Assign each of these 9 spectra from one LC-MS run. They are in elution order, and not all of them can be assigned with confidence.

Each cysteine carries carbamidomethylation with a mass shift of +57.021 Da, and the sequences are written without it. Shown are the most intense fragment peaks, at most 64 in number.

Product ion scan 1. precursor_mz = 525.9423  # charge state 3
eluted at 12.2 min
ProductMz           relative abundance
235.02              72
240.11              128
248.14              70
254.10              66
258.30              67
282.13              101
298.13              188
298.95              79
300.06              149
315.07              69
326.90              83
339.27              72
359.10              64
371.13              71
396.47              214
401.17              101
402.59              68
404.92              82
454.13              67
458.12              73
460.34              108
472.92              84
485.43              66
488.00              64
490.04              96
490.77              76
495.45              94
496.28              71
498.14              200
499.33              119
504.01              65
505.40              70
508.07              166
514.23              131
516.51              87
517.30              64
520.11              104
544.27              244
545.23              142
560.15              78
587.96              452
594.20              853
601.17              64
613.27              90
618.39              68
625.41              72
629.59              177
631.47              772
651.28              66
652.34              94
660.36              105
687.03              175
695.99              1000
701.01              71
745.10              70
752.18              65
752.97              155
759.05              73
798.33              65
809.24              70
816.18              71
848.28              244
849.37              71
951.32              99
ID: ANESSPK(+14.02)PVGPPPER
Posterior probability: 90%
Other candidates: none
Matched peaks: y5^2 or b3-NH3 298.13, b3 315.07, y3 401.17, y4 498.14, p-H2O^3 520.11, y10^2 544.27, y11^2 587.96, y12^2 631.47, y6 652.34, y13^2 695.99, y14^2 752.97, y8 848.28, y8 iso1 849.37

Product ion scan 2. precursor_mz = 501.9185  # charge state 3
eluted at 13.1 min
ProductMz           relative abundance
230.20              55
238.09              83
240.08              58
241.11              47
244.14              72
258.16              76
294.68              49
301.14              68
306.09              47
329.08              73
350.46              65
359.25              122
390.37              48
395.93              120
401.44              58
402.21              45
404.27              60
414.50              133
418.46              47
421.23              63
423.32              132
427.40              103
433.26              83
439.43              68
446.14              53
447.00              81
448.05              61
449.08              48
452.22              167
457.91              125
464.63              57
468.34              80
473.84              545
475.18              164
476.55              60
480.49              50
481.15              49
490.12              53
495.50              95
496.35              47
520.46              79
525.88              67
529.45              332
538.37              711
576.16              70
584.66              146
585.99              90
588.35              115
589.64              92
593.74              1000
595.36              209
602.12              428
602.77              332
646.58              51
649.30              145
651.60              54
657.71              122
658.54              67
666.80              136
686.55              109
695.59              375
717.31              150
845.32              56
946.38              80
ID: GGGEQETQELASK(+14.02)R
Posterior probability: 85%
Other candidates: none
Matched peaks: y4^2 238.09, b4 301.14, y6^2 or y9^3 359.25, y3 404.27, y7^2 423.32, y8^2 473.84, y4 475.18, y9^2 538.37, y5 588.35, y10^2 602.12, y11-H2O^2 657.71, y11^2 666.80, y12^2 695.59, y6 717.31, y7 845.32, y8 946.38

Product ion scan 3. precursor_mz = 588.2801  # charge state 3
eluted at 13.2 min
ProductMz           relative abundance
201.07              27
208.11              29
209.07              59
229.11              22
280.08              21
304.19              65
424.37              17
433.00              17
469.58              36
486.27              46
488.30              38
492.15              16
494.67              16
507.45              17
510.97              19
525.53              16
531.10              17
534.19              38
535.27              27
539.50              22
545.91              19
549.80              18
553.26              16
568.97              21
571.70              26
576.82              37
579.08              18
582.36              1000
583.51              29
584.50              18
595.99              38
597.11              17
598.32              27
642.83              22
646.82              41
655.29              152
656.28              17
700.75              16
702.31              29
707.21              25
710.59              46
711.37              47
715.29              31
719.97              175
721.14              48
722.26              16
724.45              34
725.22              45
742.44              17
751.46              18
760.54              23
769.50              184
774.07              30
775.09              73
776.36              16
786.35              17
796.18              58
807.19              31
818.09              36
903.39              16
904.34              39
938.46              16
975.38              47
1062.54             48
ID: QPVENQEK(+14.02)AEYEER
Posterior probability: 90%
Other candidates: none
Matched peaks: b2-NH3 209.07, y2 304.19, y7^2 469.58, y8^2 534.19, p-H2O^3 582.36, y9^2 598.32, y10^2 655.29, y5-H2O 707.21, y11^2 719.97, y5 725.22, y12^2 769.50, y6 796.18

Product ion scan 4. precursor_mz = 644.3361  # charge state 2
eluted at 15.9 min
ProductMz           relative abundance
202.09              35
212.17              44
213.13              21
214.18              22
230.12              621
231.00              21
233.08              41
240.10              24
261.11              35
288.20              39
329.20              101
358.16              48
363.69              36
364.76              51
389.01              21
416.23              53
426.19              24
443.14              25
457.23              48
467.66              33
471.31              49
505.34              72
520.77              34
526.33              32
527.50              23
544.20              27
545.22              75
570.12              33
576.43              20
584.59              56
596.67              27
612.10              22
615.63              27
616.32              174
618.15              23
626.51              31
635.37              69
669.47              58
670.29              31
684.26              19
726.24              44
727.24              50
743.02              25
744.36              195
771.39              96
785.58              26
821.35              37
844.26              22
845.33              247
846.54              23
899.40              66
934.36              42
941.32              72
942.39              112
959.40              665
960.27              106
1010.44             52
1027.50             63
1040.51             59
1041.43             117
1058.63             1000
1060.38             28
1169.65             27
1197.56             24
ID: NDVGGQ(+0.98)RSLVNK
Posterior probability: 40%
Other candidates: none
Matched peaks: a2 202.09, b2-H2O 212.17, b2 230.12, y2 261.11, b3 329.20, a4 358.16, b5-NH3 426.19, b5 443.14, a6 544.20, p-H2O^2 635.37, y7 845.33, y9-NH3 942.39, y9 959.40, y9 iso1 960.27, b10-NH3 1010.44, b10 1027.50, y10-H2O 1040.51, y10 1058.63

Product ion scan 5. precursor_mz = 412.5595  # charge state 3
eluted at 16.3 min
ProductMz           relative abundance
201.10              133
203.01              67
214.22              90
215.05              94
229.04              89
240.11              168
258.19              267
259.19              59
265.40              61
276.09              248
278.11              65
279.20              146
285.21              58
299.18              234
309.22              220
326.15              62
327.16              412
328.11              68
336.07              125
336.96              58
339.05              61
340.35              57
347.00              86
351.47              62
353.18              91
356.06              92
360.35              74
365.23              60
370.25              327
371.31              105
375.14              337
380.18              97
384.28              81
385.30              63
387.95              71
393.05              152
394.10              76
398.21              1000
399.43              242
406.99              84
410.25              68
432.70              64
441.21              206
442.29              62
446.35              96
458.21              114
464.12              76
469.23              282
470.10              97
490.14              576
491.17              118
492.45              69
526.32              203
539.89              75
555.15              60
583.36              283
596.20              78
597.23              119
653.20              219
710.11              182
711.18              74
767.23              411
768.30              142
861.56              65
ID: K(+14.02)ALAAGGYDVEK
Posterior probability: 85%
Other candidates: none
Matched peaks: b2 214.22, y2 276.09, a3 299.18, b3-H2O 309.22, b3 327.16, y6^2 356.06, a4 370.25, y3 375.14, b4-H2O 380.18, y7^2 384.28, b4 398.21, a5 441.21, b5 469.23, b5 iso1 470.10, y4 490.14, y4 iso1 491.17, b6 526.32, b7 583.36, y5 653.20, y6 710.11, y6 iso1 711.18, y7 767.23, y7 iso1 768.30

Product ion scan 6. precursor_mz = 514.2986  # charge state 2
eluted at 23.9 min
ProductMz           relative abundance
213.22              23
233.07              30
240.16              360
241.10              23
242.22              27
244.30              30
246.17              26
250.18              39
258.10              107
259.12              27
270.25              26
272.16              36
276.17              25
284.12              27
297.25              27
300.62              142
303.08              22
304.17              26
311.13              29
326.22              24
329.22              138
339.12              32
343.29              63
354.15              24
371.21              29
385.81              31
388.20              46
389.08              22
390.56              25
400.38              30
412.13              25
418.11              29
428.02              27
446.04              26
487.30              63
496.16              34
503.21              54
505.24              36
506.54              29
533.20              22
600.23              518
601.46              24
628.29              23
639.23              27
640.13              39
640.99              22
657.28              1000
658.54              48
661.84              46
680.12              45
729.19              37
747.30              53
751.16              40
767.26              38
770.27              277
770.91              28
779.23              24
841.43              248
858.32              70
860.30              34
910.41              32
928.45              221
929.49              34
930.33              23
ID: K(+14.02)DLKTGHSK
Posterior probability: 30%
Other candidates: SVALASGLPGR - 10%; KD(+14.02)LKTGHSK - 5%
Matched peaks (best match): b2-H2O 240.16, b2 258.10, b5^2 300.62, y6^2 or b6^2 329.22, b5 600.23, y6 657.28, y7 770.27

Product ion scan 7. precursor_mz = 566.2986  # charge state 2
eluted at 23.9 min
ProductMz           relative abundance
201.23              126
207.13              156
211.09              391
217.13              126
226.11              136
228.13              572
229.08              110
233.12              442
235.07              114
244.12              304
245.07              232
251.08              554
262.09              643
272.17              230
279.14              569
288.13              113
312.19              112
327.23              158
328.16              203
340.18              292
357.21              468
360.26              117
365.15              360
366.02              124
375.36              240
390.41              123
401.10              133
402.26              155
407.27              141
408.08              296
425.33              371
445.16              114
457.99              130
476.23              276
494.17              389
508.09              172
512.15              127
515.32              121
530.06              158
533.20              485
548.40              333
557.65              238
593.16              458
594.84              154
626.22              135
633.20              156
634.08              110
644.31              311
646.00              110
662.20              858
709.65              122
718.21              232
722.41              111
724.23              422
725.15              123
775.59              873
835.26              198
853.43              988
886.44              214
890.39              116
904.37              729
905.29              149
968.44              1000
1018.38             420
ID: LNEIEGTLN(+0.98)K
Posterior probability: 98%
Other candidates: none
Matched peaks: b2-NH3 211.09, b2 228.13, y2-H2O 244.12, y2 262.09, b3-NH3 340.18, b3 or y3-H2O 357.21, y4 476.23, y5 533.20, y6 662.20, b8-NH3 853.43, y8-H2O 886.44, y8 904.37, y8 iso1 905.29, b9-NH3 968.44, y9 1018.38

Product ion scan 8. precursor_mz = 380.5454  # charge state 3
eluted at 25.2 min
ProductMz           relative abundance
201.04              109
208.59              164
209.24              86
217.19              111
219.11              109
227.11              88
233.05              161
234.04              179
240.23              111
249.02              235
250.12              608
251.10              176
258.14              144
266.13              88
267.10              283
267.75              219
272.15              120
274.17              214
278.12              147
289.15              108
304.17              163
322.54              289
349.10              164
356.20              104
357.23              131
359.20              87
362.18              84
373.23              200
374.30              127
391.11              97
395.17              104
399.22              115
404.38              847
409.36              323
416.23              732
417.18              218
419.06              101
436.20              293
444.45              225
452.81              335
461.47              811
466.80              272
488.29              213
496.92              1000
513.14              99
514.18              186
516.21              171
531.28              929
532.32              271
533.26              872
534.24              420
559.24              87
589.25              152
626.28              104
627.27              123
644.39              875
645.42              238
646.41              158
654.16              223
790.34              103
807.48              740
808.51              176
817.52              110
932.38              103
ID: FANYIDK(+14.02)VR
Posterior probability: 85%
Other candidates: none
Matched peaks: b2-H2O 201.04, b2 219.11, y4^2 266.13, y2 274.17, y3-NH3 399.22, y6^2 404.38, y3 416.23, y3 iso1 417.18, y7^2 461.47, y8^2 496.92, y4 531.28, y4 iso1 532.32, y5 644.39, y5 iso1 645.42, y6 807.48, y6 iso1 808.51

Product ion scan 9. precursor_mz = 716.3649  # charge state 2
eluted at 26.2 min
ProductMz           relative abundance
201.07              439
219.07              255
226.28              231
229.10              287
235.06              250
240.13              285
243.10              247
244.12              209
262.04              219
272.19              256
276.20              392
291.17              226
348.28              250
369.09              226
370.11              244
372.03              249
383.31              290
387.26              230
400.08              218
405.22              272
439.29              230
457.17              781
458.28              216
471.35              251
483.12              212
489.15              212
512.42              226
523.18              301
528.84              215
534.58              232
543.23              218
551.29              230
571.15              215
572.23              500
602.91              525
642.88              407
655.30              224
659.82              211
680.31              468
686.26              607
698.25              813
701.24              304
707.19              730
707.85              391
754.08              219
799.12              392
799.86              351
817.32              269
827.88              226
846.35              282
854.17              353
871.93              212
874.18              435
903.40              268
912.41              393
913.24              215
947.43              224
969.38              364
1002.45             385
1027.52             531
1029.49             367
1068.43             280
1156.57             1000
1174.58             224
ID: FKEDLLNN(+0.98)GQPR
Posterior probability: 95%
Other candidates: none
Matched peaks: y2 272.19, b2 276.20, y3 or y7^2 400.08, b3 405.22, y4-H2O 439.29, y4 457.17, y4 iso1 458.28, y5 572.23, y11^2 642.88, y6 686.26, p-H2O^2 707.19, y8 912.41, y8 iso1 913.24, a8 947.43, y9 1027.52, y10 1156.57

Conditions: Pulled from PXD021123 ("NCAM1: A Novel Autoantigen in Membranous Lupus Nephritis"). The sample was taken from Homo sapiens. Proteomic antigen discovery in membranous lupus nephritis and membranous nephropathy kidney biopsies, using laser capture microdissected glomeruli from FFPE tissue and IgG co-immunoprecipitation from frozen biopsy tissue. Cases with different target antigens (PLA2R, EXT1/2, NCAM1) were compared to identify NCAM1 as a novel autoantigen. For digestion, trypsin was used. The spectra were recorded on Orbitrap Fusion Lumos. Fragment masses are of low resolution, good to about 0.5 m/z.